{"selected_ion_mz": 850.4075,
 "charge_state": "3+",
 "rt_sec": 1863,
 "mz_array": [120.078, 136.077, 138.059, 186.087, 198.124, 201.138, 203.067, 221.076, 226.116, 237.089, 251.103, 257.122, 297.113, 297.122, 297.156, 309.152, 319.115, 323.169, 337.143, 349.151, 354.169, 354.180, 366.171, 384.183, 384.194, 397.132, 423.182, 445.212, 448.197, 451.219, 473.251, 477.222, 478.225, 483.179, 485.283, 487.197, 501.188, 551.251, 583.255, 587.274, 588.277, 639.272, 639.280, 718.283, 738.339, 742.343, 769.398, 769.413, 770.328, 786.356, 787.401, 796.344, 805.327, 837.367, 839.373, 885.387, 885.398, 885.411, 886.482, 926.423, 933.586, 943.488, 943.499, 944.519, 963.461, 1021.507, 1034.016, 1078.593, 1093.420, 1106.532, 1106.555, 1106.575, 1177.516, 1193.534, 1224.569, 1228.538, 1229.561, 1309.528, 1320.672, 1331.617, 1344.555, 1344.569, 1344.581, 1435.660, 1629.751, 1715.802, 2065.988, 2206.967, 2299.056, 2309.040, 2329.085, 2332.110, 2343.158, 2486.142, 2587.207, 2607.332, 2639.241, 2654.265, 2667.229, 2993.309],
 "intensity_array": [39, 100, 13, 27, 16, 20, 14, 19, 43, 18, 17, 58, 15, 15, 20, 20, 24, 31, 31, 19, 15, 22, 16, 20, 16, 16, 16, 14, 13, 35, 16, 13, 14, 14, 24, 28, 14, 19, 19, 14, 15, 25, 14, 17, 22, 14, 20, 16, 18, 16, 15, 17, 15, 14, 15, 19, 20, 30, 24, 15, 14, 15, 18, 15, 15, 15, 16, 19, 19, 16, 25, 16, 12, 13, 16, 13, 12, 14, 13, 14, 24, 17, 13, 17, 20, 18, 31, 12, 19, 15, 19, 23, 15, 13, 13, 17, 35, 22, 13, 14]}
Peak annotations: 221.076 y2, 483.179 y4, 639.272 y5, 738.339 y6, 885.411 y7, 1229.561 y10, 1344.569 y11, 787.401 b7, 886.482 b8, 943.499 b9, 1106.555 b10, 1320.672 b12, 1435.660 b13, 1034.016 b18^2, 2329.085 b20, 203.067 y2-H2O, 769.398 b7-H2O, 120.078 Imm-F, 136.077 Imm-Y
Best match: GEPRFISVGYVDDTQFVRFDSD (99%)
Modified residues: none
Monoisotopic mass: 2548.1870 Da
Mass error: +5.3 ppm
Share of listed intensity explained: 23%
Bond coverage: 12 of 21
Precursor neutral mass: 2548.201 Da
Residues the ladder does not order: G1-S7, T14-Q15, F19-D20, S21-D22

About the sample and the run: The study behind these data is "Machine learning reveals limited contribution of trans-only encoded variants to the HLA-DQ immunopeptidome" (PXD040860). This one is from Homo sapiens. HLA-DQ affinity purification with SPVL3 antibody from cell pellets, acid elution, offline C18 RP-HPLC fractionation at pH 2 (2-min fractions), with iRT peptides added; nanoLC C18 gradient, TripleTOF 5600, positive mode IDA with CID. Proteolytic digestion was not part of the sample preparation. Spectra from TripleTOF 5600.